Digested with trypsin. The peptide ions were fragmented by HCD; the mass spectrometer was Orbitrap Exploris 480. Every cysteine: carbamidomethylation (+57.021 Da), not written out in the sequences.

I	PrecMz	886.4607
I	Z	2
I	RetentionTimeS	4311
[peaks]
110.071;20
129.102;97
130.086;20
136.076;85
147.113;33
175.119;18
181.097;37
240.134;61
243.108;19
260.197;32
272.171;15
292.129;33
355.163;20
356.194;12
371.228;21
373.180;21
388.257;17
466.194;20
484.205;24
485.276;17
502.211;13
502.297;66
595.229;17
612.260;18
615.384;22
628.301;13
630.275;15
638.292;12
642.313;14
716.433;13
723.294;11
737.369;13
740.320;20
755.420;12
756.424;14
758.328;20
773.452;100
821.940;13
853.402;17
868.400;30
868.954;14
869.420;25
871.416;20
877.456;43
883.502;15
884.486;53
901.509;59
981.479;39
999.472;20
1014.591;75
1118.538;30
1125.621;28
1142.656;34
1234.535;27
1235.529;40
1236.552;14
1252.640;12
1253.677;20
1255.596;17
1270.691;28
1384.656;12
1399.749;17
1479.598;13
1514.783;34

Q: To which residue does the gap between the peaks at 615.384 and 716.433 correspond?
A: The spacing comes out at 101.049. That corresponds to threonine (T), residue mass 101.048.

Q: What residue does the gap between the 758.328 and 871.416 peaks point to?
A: The match is leucine or isoleucine (L/I): gap 113.088, residue mass 113.084.

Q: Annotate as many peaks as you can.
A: 129.102 is y1-H2O, 130.086 is y1-NH3, 147.113 is y1, 240.134 is b2-H2O, 243.108 is internal NQ, 260.197 is y2, 355.163 is b3-H2O, 356.194 is internal INQ, 371.228 is y3-NH3, 388.257 is y3, 484.205 is b4-H2O, 485.276 is y4-NH3, 502.211 is b4, 502.297 is y4, 612.260 is b5-H2O, 615.384 is y5, 630.275 is b5, 716.433 is y6, 740.320 is b6-H2O, 756.424 is y7-NH3, 758.328 is b6, 773.452 is y7, 821.940 is y14++, 853.402 is b7-H2O, 871.416 is b7, 877.456 is precursor-H2O++, 883.502 is y8-H2O, 884.486 is y8-NH3, 901.509 is y8, 999.472 is b8, 1014.591 is y9, 1125.621 is y10-NH3, 1142.656 is y10, 1253.677 is y11-NH3, 1270.691 is y11, 1384.656 is b12, 1399.749 is y12, 1514.783 is y13

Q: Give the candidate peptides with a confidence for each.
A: EKDEQQLQGTINQLK, 99%

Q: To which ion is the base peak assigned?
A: The ion at m/z 773.452 is y7, corresponding to the last 7 residues (GTINQLK), charge 1+.

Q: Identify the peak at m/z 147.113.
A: m/z 147.113 = y1; the last residue (K), charge 1+.

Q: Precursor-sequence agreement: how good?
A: The calculated m/z is 886.4629, so the error is -2.5 ppm.

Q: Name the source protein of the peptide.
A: Early endosome antigen 1 (Eea1, Q8BL66), residues 951 to 965.